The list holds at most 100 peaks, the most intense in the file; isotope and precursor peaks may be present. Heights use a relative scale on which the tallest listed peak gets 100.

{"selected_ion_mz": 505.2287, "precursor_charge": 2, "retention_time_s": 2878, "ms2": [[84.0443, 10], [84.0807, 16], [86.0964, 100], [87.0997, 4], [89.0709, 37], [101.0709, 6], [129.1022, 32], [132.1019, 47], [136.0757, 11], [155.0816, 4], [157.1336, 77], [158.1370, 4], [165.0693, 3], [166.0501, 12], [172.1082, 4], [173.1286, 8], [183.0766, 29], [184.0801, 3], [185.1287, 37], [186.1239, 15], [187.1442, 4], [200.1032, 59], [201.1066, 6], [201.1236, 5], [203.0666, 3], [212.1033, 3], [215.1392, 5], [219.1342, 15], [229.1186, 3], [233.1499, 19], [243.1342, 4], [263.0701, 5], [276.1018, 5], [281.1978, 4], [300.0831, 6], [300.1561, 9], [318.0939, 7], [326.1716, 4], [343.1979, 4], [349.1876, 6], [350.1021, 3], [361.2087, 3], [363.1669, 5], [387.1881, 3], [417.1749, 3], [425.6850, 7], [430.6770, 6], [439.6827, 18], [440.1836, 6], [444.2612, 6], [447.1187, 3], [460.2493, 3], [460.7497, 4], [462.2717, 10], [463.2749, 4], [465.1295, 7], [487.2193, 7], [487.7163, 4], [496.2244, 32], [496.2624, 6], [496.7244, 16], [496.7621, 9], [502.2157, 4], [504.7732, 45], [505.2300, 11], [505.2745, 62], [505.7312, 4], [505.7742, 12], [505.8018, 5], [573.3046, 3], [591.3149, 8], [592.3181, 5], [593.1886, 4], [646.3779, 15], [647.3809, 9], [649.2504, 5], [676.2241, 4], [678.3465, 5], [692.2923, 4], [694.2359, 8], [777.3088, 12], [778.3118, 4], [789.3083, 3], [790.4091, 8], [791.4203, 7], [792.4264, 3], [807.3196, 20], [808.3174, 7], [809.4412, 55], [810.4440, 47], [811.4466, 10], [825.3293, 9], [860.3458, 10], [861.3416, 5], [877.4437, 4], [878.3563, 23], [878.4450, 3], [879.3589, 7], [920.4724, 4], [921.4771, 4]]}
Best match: ALDSDM[+15.9949]QTL [0.99]
Modifications: oxidation on M6 | Error: -0.5 ppm | Matched intensity: 43% | Bonds covered: 7 of 8 | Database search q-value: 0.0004 | Taxon: Homo sapiens | Precursor neutral mass: 1008.443 Da
Peak assignments: 132.1019 is y1; 233.1499 is y2; 361.2087 is y3; 825.3293 is y7; 185.1287 is b2; 300.1561 is b3; 387.1881 is b4; 502.2157 is b5; 649.2504 is b6; 777.3088 is b7; 878.3563 is b8; 215.1392 is y2-H2O; 343.1979 is y3-H2O; 692.2923 is y6-H2O; 807.3196 is y7-H2O; 860.3458 is b8-H2O; 157.1336 is a2; 496.2244 is prec-H2O 2+; 505.2300 is prec 2+; 201.1236 is int LD-CO; 203.0666 is int DS; 229.1186 is int LD; 263.0701 is int DM[+15.9949]; 276.1018 is int M[+15.9949]Q; 300.0831 is int DSD-H2O; 318.0939 is int DSD; 350.1021 is int SDM[+15.9949]; 465.1295 is int DSDM[+15.9949]; 84.0443 is Q-NH3 immonium; 86.0964 is L/I immonium; 101.0709 is Q immonium; 87.0997 is L/I immonium isotope; 158.1370 is a2 isotope; 496.7244 is prec-H2O 2+ isotope; 505.7312 is prec 2+ isotope; 778.3118 is b7 isotope; 808.3174 is y7-H2O isotope; 861.3416 is b8-H2O isotope; 879.3589 is b8 isotope
Probably mixed in: AQYGKLESL/2 at m/z 504.77, with 200.1032 is b2; 219.1342 is y2; 363.1669 is b3; 646.3779 is y6; 790.4091 is b7; 809.4412 is y7; 877.4437 is b8

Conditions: Material from Homo sapiens was analysed. Digestion: none; peptides measured without protease treatment. Instrument: Orbitrap Fusion; fragmentation: HCD.